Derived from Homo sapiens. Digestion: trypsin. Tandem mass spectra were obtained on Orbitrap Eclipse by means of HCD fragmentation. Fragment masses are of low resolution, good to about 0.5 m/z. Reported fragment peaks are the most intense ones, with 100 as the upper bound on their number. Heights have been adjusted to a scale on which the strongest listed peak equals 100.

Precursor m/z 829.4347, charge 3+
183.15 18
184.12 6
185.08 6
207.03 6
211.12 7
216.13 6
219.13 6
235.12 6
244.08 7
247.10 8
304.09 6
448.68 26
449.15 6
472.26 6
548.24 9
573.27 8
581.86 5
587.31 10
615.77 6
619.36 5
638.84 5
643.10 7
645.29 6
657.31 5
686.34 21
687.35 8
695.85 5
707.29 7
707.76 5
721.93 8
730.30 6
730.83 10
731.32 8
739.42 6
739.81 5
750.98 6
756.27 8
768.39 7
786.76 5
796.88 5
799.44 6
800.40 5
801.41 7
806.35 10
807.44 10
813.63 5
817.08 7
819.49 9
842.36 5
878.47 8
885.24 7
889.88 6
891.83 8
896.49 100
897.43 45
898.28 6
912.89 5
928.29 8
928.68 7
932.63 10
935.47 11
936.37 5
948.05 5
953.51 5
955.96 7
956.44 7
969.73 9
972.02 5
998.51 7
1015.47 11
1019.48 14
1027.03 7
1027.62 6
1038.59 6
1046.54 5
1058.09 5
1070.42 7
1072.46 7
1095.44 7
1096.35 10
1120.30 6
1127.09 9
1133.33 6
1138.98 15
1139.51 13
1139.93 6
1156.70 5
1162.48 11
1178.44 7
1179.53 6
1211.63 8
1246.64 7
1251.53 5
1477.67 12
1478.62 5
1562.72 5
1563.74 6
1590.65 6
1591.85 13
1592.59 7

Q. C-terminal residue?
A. That is lysine (K).

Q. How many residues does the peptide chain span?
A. The peptide is 22 residues long.

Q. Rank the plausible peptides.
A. FSSLNLRETNLDSLPLVDTHSK
Probability correct: 0.99
Could also be: none

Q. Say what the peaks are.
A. y4 at 472.26 | y5 at 587.31 | y6 at 686.34 | y7 at 799.44 | y8 at 896.49 | y8(2+) at 448.68 | y10 at 1096.35 | y11 at 1211.63 | y17(2+) at 969.73 | b2 at 235.12 | b10 at 1162.48 | b12(2+) at 695.85 | b13 at 1477.67 | b13(2+) at 739.42 | b14 at 1590.65 | y2-H2O at 216.13 | y8-H2O at 878.47 | b3-H2O at 304.09 | b6-NH3 at 645.29 | b7-NH3 at 801.41 | a2 at 207.03 | b13-NH3(2+) or b13-H2O(2+) at 730.83 | b20(2+) or y20(2+) at 1127.09 | y6 iso1 at 687.35 | y8 iso1 at 897.43 | b13 iso1 at 1478.62

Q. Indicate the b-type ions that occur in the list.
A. b2, b10, b12, b13 and b14.

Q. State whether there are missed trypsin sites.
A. 1, namely after R7.

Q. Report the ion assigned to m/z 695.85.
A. The signal at m/z 695.85 corresponds to b12(2+), namely the first 12 residues (FSSLNLRETNLD), charge 2+.